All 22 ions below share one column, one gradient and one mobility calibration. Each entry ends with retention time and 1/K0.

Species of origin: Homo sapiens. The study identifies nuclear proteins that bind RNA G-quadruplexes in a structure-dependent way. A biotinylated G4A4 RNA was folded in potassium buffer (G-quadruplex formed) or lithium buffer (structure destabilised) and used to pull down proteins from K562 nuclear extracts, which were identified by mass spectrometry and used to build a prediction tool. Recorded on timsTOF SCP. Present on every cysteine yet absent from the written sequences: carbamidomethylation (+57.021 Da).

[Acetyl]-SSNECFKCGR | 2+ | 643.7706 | 12.5 min | 0.923
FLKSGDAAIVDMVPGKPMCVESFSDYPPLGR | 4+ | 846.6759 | 35.0 min | 1.076
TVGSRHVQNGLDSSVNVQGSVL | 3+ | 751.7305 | 22.6 min | 0.896
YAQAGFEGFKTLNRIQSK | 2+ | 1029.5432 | 23.3 min | 1.258
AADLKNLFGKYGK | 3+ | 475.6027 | 24.1 min | 0.768
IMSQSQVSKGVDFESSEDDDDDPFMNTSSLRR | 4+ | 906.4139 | 27.8 min | 1.005
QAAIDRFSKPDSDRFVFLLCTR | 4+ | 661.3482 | 30.7 min | 0.917
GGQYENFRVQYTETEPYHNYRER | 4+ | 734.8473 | 20.1 min | 0.923
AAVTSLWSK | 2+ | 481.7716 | 24.0 min | 0.790
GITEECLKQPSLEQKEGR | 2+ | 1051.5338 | 16.6 min | 1.168
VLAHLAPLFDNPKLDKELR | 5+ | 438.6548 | 28.1 min | 0.774
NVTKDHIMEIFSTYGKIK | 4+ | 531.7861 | 30.5 min | 0.814
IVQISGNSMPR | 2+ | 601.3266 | 18.9 min | 0.895
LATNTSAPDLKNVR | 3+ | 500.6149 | 15.6 min | 0.821
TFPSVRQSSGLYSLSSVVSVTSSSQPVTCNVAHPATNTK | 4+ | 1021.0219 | 30.6 min | 1.178
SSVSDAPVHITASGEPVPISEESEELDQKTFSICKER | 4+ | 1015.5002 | 28.0 min | 1.140
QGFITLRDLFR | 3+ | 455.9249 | 38.1 min | 0.764
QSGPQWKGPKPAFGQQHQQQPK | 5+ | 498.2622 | 14.9 min | 0.843
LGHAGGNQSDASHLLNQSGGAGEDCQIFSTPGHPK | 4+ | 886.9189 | 21.0 min | 1.032
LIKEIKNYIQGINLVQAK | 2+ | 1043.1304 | 31.9 min | 1.215
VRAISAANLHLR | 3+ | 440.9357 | 17.3 min | 0.787
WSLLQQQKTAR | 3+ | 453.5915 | 20.4 min | 0.767